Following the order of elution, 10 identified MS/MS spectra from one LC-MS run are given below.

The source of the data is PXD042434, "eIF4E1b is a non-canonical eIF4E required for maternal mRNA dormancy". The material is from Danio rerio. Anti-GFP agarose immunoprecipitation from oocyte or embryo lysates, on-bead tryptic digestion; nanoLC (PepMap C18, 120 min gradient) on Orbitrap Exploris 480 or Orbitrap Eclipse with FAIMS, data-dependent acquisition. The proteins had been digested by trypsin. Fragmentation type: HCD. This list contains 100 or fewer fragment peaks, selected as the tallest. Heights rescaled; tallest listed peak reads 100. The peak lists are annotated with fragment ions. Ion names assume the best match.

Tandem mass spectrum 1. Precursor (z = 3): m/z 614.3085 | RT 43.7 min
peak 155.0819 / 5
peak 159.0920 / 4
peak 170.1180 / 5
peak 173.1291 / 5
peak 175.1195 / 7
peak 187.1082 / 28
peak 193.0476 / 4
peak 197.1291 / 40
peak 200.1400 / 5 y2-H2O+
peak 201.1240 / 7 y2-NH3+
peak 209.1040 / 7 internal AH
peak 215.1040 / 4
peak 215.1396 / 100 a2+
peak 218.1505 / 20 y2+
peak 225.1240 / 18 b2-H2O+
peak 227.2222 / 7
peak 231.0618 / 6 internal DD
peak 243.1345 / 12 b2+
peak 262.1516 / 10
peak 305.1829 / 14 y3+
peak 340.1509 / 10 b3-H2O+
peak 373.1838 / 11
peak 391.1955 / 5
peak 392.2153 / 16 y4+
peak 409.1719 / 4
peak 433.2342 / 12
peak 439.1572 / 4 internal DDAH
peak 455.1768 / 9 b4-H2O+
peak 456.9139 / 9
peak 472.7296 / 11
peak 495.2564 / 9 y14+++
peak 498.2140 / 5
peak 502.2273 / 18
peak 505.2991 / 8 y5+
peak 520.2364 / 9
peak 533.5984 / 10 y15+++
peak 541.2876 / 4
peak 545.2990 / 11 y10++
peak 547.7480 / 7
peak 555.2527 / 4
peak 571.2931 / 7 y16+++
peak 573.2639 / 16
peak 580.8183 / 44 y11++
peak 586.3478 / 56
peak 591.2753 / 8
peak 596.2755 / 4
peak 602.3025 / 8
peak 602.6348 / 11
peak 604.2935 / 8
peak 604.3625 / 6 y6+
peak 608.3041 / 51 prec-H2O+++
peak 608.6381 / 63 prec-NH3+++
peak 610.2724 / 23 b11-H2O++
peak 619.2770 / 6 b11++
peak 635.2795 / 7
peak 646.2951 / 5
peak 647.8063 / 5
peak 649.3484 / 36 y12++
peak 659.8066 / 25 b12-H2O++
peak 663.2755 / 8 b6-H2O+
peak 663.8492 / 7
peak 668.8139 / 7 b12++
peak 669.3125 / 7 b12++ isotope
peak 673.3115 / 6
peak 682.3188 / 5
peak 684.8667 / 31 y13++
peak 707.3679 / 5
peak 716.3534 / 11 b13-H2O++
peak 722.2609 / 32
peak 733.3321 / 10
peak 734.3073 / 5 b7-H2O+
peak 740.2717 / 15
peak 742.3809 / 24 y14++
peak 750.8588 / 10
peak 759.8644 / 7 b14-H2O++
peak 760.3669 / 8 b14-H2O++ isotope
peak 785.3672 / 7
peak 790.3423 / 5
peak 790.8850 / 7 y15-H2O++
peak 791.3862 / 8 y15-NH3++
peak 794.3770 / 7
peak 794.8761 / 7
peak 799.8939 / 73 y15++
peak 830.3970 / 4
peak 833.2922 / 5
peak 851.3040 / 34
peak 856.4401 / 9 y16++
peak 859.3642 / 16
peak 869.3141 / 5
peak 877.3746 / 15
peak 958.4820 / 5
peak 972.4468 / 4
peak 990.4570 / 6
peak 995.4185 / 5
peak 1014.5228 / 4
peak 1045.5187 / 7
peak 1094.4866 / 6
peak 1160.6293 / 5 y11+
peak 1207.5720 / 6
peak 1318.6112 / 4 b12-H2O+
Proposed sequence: ELDDAHAAREEVLSSAK
Est. probability: 99%
Alternative assignments: none in contention
Modified residues: none; Molecular formula: C76H125N23O30; Calculated mass: 1839.8963 Da; Backbone bonds with an ion: 12 of 16; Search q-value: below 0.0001; Residues the ladder does not order: A8-E11, A16-K17

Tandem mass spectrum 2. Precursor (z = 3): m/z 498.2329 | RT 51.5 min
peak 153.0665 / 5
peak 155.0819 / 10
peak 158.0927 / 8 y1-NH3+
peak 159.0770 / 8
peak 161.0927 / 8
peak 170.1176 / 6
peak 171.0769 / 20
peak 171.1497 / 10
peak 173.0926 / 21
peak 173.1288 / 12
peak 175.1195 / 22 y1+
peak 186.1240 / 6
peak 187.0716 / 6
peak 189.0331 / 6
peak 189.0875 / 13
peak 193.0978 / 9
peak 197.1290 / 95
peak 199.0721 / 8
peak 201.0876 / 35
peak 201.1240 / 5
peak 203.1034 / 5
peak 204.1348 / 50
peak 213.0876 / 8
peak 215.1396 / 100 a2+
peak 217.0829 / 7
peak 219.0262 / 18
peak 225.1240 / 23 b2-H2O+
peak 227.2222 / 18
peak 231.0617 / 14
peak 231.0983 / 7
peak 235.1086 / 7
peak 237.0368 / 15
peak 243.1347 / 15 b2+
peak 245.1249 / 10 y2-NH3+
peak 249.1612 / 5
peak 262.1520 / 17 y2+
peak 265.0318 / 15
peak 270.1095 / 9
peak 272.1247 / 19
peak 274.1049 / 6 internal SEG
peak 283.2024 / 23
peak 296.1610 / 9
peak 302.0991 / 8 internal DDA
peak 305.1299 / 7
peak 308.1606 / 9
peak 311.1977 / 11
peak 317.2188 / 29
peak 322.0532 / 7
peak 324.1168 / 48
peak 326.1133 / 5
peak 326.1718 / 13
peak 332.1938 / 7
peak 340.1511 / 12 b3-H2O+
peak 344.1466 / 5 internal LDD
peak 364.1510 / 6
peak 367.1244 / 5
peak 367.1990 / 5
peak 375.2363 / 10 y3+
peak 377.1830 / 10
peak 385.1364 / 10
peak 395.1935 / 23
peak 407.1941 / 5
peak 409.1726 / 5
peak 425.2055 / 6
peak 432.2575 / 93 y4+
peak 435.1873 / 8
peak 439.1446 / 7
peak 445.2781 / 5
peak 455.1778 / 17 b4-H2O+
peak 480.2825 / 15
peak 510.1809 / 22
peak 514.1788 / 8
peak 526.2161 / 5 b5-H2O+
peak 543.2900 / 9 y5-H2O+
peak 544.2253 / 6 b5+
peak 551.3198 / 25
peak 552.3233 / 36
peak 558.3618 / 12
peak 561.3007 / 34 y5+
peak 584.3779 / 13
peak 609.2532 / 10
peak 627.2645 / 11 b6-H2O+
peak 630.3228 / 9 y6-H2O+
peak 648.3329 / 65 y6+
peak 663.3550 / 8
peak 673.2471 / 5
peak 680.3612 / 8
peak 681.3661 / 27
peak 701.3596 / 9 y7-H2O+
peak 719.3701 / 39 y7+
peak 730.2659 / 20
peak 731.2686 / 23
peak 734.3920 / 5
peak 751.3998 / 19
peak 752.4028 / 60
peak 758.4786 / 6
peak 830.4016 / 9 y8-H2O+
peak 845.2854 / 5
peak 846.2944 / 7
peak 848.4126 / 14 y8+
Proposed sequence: ELDDATEASEGLSR
Est. probability: 99%
Alternative assignments: none in contention
Modified residues: none; Molecular formula: C59H97N17O28; Calculated mass: 1491.6689 Da; Backbone bonds with an ion: 10 of 13; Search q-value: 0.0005; Residues the ladder does not order: E1-L2, D3-A5
Looks chimeric with: EIAEAYLGK, 2+, precursor 497.27. Ions: y2+ 204.1348, y3+ 317.2188, y4+ 480.2825, y5+ 551.3198, y6+ 680.3612, y7+ 751.3998

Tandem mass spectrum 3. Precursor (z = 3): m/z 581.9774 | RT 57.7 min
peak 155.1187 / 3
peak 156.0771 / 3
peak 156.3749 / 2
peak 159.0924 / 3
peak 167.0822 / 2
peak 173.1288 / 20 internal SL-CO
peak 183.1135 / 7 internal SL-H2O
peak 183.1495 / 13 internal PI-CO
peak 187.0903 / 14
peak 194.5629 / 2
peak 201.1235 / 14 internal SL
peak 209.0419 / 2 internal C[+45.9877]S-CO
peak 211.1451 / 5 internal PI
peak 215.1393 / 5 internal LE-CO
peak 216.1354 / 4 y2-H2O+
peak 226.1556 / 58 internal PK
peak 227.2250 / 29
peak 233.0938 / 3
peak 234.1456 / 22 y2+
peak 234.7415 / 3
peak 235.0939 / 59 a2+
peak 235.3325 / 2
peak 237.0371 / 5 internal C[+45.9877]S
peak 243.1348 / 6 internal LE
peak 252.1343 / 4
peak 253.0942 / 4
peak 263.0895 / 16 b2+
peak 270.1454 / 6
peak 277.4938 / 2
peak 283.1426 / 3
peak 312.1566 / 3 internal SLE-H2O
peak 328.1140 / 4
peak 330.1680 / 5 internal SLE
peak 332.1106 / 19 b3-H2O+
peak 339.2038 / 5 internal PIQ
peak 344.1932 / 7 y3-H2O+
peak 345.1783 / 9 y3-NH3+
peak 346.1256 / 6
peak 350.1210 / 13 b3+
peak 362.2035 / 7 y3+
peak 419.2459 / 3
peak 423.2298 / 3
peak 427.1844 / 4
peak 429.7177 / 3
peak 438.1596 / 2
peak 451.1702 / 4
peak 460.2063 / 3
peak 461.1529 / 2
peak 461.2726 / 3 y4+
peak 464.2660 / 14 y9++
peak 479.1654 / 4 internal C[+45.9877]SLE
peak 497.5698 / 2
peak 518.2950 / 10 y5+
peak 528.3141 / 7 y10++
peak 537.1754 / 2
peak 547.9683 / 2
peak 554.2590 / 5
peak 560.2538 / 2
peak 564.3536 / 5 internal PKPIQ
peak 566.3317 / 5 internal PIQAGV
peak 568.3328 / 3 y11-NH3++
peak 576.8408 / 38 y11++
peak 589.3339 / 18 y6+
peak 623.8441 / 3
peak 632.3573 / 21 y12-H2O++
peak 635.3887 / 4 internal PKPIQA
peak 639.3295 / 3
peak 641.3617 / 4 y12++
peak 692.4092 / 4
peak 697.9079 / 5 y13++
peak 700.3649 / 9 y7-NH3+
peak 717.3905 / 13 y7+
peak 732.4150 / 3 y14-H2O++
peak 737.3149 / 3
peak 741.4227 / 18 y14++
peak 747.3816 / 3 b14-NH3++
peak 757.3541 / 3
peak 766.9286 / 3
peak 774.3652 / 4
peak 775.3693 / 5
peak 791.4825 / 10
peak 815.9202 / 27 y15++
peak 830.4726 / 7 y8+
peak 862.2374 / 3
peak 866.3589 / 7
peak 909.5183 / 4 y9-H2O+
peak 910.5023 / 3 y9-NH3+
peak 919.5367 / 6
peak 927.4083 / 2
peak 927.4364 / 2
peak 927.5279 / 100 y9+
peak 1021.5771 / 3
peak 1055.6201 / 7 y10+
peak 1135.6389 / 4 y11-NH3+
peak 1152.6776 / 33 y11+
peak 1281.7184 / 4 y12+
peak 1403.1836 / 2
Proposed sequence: IC[+45.9877]SLEPKPIQAGVQSK
Est. probability: 90%
Alternative assignments: none in contention

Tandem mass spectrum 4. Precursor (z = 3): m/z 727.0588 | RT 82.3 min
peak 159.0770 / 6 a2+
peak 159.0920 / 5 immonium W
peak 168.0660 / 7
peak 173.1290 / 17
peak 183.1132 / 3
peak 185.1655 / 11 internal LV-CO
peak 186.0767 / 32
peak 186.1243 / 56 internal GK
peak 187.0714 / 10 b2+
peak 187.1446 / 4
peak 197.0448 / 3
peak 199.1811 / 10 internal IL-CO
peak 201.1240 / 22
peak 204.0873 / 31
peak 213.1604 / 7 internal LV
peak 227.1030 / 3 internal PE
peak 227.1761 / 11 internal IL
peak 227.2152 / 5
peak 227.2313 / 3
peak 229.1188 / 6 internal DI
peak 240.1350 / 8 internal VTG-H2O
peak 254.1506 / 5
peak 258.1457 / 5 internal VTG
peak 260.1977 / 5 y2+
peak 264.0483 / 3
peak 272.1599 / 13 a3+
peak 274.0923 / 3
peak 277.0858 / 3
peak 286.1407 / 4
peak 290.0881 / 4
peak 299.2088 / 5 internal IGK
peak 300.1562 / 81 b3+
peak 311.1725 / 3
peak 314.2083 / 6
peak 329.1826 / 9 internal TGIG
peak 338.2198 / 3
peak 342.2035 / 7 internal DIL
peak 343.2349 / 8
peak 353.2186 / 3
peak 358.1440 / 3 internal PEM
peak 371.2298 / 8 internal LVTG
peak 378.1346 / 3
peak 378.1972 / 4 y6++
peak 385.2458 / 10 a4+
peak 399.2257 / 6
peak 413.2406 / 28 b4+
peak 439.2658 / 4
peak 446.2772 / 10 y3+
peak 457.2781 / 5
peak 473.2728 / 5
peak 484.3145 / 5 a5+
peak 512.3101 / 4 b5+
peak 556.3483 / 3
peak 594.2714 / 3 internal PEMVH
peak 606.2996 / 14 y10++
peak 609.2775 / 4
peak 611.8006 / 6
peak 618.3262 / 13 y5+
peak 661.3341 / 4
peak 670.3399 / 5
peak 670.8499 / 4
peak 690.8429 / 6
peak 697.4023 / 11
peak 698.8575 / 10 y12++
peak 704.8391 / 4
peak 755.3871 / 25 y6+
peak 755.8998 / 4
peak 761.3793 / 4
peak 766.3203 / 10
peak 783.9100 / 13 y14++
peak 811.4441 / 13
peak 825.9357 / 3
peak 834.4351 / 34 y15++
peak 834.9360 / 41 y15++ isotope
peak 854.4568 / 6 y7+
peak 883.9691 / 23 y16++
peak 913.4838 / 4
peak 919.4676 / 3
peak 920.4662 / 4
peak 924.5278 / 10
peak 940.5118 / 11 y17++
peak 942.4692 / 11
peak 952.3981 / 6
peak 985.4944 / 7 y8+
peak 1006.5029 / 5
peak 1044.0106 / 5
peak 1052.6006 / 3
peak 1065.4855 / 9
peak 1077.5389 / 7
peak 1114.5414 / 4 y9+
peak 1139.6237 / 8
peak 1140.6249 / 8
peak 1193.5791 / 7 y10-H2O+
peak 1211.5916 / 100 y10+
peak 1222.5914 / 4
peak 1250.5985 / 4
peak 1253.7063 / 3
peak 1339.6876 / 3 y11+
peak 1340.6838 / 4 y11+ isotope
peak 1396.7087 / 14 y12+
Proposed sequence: ADILVTGIGKPEMVHGDWLK
Est. probability: 99%
Alternative assignments: none in contention
Modified residues: none; Molecular formula: C99H159N25O28S; Calculated mass: 2178.1507 Da; Backbone bonds with an ion: 15 of 19; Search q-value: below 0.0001; Residues the ladder does not order: A1-D2, G7-I8, G16-D17, L19-K20
Looks chimeric with: SILSQINPNLTPR, 2+, precursor 726.91. Ions: b2+ 201.1240, b3+ 314.2083, y6+ 697.4023, y7+ 811.4441, y8+ 924.5278, y10+ 1139.6237

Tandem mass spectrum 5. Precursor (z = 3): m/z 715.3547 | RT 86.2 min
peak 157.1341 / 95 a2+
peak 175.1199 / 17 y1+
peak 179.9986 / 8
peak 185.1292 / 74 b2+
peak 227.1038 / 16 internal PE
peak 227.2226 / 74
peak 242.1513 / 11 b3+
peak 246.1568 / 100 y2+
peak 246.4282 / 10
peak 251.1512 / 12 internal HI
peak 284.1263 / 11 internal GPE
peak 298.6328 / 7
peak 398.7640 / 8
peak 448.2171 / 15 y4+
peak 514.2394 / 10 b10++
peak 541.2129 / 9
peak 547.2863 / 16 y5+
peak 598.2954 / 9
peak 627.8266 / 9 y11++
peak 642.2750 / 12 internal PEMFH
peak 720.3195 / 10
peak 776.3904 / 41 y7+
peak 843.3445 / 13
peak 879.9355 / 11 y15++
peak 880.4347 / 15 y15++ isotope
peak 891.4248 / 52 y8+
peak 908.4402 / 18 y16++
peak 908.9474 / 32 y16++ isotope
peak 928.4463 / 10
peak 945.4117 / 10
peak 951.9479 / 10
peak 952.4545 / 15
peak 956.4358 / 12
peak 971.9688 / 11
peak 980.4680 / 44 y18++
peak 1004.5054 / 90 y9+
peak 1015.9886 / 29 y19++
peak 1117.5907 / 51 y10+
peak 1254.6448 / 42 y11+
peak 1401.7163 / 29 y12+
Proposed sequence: LAGSGPEMFHIIDTQVSDAR
Est. probability: 99%
Alternative assignments: none in contention
Modified residues: none; Molecular formula: C92H146N26O31S; Calculated mass: 2143.0368 Da; Backbone bonds with an ion: 15 of 19; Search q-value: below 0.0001; Residues the ladder does not order: P6-M8, T14-Q15, S17-D18

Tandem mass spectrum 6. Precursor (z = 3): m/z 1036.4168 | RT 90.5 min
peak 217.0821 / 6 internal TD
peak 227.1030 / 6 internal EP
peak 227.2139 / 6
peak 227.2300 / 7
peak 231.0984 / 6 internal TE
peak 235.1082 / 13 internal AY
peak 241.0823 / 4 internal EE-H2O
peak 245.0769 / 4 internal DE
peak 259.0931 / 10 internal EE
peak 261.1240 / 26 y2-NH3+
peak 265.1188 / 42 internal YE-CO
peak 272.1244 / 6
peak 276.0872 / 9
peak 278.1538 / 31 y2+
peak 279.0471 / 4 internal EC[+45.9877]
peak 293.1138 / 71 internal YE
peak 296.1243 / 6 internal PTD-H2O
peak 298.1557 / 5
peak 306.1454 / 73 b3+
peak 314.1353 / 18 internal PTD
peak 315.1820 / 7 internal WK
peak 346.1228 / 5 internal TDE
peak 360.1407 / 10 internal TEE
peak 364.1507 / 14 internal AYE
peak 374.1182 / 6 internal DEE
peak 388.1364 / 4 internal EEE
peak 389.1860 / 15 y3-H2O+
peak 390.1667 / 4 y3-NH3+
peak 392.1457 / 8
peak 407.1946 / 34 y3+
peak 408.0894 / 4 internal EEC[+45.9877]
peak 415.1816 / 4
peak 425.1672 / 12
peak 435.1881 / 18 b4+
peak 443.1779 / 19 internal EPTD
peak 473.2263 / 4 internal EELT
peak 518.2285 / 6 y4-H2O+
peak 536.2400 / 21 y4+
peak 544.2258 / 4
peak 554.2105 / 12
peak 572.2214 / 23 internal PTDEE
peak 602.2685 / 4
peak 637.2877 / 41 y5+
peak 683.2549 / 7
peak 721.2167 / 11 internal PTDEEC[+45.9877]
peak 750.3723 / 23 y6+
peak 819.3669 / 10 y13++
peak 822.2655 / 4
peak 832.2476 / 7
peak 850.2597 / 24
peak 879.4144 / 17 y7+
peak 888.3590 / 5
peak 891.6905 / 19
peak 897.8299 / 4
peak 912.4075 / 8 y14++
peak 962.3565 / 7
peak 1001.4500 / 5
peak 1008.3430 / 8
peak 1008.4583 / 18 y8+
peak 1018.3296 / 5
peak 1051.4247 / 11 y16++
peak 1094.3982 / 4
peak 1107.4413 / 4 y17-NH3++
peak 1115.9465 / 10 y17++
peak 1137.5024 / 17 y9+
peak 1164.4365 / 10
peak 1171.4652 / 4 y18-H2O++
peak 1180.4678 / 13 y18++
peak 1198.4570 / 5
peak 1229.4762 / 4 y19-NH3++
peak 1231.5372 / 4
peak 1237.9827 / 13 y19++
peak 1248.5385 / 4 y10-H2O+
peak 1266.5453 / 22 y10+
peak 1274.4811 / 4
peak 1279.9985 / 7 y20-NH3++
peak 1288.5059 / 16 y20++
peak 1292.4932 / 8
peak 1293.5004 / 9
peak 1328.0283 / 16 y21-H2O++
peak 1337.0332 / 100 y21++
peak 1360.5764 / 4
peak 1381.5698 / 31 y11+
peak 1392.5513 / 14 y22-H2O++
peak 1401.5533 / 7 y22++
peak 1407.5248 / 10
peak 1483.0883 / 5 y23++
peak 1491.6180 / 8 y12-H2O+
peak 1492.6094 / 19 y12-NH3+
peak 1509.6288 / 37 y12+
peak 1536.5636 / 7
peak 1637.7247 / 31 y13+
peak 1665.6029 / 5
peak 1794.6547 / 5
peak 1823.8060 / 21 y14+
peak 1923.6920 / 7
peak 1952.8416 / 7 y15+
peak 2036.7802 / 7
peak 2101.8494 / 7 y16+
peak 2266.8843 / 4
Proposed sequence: AAYEPTDEEC[+45.9877]EWKQDEEEELTEEMK
Est. probability: 90%
Alternative assignments: none in contention

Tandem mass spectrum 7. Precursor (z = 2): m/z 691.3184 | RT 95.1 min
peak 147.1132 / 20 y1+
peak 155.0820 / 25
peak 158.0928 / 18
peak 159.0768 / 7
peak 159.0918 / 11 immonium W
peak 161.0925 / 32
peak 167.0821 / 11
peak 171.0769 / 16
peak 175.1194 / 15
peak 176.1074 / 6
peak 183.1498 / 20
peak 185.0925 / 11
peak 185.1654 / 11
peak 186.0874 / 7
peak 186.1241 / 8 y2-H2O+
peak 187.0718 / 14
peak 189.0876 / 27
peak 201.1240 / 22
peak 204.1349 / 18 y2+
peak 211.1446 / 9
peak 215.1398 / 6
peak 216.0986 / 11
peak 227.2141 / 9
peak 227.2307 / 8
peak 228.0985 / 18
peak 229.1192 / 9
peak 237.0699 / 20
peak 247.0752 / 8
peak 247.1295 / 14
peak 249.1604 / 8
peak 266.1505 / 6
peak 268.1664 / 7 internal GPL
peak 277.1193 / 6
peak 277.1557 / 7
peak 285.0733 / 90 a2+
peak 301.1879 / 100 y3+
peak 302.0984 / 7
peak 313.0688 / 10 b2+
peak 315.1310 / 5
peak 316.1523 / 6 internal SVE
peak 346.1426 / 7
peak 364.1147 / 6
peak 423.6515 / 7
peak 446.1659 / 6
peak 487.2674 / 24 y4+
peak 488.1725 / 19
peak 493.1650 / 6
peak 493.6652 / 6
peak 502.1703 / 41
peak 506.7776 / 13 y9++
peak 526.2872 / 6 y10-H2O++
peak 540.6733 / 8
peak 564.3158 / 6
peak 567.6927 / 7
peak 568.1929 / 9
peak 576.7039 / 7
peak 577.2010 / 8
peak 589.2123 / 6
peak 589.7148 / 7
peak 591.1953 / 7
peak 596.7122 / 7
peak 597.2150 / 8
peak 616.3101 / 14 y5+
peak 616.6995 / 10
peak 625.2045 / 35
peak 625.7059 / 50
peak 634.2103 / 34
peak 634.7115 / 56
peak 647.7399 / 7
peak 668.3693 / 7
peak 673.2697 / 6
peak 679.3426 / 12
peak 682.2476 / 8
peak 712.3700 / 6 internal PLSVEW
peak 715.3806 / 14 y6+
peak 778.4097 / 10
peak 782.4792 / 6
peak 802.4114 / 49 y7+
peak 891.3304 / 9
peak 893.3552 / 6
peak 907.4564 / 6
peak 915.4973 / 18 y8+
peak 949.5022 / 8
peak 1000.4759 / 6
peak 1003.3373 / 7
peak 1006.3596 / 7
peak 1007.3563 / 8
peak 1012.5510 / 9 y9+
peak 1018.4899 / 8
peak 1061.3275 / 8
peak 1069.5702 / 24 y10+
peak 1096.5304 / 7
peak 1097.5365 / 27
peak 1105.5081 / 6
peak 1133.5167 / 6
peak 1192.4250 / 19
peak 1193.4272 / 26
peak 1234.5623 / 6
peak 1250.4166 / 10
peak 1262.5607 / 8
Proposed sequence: C[+45.9877]YGPLSVEWPGK
Est. probability: 90%
Alternative assignments: none in contention

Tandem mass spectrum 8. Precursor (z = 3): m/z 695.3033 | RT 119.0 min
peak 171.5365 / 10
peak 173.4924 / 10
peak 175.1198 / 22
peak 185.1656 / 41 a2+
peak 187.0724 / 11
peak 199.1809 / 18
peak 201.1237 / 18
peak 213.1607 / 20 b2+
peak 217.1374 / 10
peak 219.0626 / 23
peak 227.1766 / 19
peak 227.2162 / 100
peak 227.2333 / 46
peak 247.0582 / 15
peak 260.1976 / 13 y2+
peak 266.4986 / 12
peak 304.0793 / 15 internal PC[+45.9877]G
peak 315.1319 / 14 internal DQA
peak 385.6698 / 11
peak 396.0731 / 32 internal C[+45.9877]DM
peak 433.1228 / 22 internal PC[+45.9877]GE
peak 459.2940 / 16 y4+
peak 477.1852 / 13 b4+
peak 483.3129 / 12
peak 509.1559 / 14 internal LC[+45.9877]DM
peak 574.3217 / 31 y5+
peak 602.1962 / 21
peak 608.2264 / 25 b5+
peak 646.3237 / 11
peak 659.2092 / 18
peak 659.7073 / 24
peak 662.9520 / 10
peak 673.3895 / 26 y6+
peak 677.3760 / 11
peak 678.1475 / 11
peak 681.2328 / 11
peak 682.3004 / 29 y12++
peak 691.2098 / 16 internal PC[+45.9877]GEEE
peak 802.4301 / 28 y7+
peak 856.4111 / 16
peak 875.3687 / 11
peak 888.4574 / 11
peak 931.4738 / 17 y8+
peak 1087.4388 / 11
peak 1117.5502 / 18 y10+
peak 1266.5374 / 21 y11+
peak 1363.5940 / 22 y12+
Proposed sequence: VLC[+45.9877]DMIPC[+45.9877]GEEEVDQAIK
Est. probability: 90%
Alternative assignments: none in contention

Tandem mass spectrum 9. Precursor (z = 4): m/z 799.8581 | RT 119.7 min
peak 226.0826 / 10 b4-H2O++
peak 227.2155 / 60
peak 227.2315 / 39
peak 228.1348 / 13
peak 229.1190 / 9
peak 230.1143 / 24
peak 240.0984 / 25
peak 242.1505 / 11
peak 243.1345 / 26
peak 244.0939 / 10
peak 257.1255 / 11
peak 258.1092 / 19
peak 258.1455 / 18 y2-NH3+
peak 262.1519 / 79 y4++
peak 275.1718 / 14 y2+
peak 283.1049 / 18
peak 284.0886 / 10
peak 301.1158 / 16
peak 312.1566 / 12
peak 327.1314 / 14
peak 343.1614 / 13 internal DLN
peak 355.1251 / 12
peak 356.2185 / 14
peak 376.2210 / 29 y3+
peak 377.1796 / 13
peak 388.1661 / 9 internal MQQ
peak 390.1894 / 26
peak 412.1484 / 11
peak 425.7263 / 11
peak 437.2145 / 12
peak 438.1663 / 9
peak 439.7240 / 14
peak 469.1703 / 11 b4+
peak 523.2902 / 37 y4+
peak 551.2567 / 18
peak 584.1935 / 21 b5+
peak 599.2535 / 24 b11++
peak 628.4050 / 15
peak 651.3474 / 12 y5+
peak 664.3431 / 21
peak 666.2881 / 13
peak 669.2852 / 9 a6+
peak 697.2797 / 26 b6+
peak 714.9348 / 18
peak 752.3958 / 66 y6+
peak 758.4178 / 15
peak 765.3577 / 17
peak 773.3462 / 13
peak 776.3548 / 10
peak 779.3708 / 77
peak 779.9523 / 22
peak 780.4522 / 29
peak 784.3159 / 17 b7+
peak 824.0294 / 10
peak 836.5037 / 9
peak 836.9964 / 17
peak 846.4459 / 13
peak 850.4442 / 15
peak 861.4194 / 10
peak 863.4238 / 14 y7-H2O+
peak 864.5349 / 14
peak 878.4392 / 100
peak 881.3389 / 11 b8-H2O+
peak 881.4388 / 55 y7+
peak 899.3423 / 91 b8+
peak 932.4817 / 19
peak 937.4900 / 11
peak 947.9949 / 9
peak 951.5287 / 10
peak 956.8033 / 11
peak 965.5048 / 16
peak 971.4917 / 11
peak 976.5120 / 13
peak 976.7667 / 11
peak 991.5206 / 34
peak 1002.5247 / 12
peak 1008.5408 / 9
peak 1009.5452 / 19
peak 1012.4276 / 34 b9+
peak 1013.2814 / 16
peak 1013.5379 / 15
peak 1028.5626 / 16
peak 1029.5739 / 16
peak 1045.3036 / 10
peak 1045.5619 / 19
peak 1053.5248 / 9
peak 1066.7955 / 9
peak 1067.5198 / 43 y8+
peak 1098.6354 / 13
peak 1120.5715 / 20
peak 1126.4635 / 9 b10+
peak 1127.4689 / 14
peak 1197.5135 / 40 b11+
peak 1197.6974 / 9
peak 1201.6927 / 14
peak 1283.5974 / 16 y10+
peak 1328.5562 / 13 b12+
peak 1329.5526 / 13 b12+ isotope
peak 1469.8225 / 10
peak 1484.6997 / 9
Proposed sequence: DTHDDLSDLNAMQQESLSEWETQFTQK
Est. probability: 99%
Alternative assignments: none in contention
Modified residues: none; Molecular formula: C134H202N36O53S; Calculated mass: 3195.3939 Da; Backbone bonds with an ion: 17 of 26; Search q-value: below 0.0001; Residues the ladder does not order: D1-D4, Q13-L17, S18-E19, Q26-K27

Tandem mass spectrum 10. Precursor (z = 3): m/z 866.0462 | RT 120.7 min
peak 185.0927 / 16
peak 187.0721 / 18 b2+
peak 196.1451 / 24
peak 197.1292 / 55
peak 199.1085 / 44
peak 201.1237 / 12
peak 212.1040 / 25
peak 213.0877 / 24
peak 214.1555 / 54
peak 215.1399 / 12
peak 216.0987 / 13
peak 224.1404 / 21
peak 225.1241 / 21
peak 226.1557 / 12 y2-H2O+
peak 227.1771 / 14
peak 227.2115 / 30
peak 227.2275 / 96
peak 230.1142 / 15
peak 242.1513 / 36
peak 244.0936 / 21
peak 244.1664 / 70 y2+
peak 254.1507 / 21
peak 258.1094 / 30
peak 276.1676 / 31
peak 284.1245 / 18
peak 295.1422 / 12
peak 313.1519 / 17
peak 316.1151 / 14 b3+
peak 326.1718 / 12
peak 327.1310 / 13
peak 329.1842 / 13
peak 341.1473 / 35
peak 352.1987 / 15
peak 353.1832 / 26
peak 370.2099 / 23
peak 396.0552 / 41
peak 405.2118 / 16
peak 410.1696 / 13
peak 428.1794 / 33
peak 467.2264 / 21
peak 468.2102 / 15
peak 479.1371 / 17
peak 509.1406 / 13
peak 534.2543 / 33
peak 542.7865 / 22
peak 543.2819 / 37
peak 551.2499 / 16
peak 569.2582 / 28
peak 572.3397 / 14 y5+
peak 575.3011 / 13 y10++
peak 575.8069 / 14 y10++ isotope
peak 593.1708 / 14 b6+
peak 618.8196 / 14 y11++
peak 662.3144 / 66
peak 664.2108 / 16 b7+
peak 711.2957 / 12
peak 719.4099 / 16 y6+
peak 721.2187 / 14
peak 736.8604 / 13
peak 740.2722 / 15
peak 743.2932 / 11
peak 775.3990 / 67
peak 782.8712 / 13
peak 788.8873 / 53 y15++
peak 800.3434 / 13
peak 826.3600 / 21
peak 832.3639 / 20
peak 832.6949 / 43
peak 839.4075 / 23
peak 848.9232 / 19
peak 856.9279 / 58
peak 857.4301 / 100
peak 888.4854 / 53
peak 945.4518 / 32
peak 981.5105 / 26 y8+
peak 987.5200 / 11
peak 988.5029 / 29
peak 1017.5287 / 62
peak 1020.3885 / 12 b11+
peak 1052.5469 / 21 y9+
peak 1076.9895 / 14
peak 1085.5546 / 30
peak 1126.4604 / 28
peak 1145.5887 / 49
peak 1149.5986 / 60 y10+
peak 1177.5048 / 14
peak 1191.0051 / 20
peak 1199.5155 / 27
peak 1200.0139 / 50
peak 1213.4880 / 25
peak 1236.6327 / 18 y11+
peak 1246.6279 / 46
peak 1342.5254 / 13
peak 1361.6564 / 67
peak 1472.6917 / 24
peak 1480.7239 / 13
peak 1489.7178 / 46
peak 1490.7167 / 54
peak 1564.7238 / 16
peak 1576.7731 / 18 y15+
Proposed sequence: ADEC[+45.9877]AGAADGLPGGESPADFFSQLPK
Est. probability: 90%
Alternative assignments: none in contention